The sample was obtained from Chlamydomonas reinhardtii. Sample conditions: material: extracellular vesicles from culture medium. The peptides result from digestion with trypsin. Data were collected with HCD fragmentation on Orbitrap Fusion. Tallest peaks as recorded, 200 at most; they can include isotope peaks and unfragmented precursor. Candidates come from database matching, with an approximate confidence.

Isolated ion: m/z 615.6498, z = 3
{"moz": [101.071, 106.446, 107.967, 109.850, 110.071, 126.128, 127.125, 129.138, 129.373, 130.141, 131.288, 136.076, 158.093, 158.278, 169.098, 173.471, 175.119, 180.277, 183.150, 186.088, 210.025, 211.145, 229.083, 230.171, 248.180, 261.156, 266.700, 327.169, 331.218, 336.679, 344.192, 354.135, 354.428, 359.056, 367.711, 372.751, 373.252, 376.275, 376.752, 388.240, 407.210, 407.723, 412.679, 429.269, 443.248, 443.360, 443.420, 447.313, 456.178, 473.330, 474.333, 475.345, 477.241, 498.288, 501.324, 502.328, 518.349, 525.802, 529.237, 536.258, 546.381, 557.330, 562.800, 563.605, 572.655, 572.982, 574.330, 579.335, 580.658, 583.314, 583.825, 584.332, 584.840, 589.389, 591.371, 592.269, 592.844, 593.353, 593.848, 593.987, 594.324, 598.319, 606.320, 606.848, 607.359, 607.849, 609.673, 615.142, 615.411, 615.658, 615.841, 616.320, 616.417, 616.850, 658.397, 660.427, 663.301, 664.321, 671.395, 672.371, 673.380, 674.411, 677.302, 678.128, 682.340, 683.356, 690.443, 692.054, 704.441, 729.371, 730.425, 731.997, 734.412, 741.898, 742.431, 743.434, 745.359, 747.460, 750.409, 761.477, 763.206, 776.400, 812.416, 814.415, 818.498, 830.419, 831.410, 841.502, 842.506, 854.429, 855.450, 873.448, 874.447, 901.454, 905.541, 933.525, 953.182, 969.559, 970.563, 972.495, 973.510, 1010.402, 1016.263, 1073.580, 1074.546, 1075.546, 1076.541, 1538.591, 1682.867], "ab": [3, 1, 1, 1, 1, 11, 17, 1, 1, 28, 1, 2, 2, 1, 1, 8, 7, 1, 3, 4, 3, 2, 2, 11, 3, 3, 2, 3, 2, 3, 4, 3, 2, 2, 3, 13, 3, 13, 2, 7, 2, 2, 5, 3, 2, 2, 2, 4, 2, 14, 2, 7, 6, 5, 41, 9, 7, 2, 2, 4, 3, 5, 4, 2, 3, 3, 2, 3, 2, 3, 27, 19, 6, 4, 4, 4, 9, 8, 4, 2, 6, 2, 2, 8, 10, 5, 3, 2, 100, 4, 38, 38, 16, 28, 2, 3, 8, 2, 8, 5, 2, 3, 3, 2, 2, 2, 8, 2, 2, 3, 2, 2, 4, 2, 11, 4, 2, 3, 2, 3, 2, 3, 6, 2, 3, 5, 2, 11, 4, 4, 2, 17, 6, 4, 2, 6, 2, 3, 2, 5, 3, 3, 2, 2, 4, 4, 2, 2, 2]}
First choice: [TMT6plex]-AAGGADGTAAPIAN[Deamidated]GTSGR, 99%
Chemical formula: C72[13C]4H126N23[15N]O29; Theoretical neutral mass: 1843.9227 Da; Mass error: +2.6 ppm; Explained intensity: 17%; Bonds covered: 11 of 18; Protein: RNA cytidine acetyltransferase (CHLRE_03g192850v5, A0A2K3DYI2); Species: Chlamydomonas reinhardtii; Observed mass: 1843.928 Da
Fragment matches: 175.119 = y1 | 477.241 = y5 | 592.269 = y6 | 663.301 = y7 | 776.400 = y8 | 873.448 = y9 | 429.269 = b3 | 557.330 = b5 | 729.371 = b7 | 830.419 = b8 | 901.454 = b9 | 972.495 = b10 | 158.093 = y1-NH3 | 812.416 = b8-H2O | 230.171 = cleaved tag | 126.128 = reporter | 127.125 = reporter | 129.138 = reporter | 130.141 = reporter | 874.447 = y9 M+1